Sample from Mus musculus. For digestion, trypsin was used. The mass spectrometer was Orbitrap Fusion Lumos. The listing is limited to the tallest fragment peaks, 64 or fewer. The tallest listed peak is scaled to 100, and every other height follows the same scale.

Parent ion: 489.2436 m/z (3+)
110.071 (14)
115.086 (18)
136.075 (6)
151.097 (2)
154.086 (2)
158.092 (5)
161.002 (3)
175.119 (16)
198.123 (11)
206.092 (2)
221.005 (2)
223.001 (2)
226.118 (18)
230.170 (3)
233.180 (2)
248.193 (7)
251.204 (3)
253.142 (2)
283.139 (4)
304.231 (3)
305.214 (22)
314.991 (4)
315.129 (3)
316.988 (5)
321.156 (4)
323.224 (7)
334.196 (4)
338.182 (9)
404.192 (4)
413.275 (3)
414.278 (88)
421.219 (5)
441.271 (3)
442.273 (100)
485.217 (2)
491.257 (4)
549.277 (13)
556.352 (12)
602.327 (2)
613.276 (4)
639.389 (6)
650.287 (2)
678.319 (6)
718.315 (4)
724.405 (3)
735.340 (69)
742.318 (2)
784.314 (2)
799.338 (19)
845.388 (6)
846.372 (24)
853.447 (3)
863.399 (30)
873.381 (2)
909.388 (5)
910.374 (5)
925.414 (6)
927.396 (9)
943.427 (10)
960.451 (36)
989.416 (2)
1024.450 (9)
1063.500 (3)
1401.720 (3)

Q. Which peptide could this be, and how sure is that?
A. [TMTpro]-HPQGEQM[Oxidation]YR (99%)

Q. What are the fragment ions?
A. b1 = 442.273; a1 = 414.278; y6-CH4SO = 735.340; y8-CH4SO = 960.451; y7-CH4SO = 863.399; whole tag = 305.214; y6 = 799.338; int PQ = 226.118; y1 = 175.119; immonium H = 110.071; y4-CH4SO = 549.277; int PQ-CO = 198.123; y7 = 927.396; y2 = 338.182; y8 = 1024.450; a3 = 639.389; immonium Y = 136.075; y5-CH4SO = 678.319; y3-CH4SO = 421.219; y7-NH3 = 910.374; y7-H2O = 909.388; y1-NH3 = 158.092; int PQG = 283.139; b3^2+ = 334.196; y2-NH3 = 321.156; b6^2+ = 491.257; y4 = 613.276; b5 = 853.447; int QGE = 315.129; b4 = 724.405; y3 = 485.217; y5 = 742.318

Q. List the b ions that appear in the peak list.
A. b1, b3, b4, b5 and b6.

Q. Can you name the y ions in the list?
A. y1, y2, y3, y4, y5, y6, y7 and y8.